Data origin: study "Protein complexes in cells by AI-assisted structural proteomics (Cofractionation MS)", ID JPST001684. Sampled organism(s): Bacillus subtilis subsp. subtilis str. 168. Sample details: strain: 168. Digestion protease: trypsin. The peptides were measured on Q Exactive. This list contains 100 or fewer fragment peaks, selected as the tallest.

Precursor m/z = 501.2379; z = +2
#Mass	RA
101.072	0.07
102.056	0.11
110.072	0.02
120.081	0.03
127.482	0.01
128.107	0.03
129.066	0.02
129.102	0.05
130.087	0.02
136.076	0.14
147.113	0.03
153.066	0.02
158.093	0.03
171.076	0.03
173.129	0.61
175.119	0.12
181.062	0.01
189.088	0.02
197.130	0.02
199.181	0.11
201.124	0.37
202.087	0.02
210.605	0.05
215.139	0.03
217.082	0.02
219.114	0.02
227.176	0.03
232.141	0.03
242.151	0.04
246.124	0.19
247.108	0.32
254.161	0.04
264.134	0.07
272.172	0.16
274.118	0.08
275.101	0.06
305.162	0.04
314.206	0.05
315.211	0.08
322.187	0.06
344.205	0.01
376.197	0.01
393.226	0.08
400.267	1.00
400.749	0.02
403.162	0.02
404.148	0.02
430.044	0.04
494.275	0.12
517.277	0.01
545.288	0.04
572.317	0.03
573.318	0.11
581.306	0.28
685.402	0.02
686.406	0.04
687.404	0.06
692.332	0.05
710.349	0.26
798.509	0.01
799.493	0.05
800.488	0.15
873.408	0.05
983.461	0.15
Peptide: QYESTAFR
Est. probability: 0.99
Elemental formula: C44H64N12O15 | Calculated mass: 1000.4614 Da | Precursor error: -0.2 ppm | Bond coverage: 7 of 7 | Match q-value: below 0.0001 | Protein match: ATP-dependent helicase/nuclease subunit A (addA, P23478) | Position in protein: 749-756 | Order not fixed by the main ion series: none
Fragment assignments:
175.12 y1 +R
322.19 y2 +F
393.23 y3 +A
494.28 y4 +T
581.31 y5 +S
710.35 y6 +E
873.41 y7 +Y
158.09 y1-NH3
305.16 y2-NH3
376.20 y3-NH3
692.33 y6-H2O
274.12 b2-H2O
275.10 b2-NH3
403.16 b3-H2O
404.15 b3-NH3
101.07 a1
264.13 a2
102.06 Imm-E
120.08 Imm-F
136.08 Imm-Y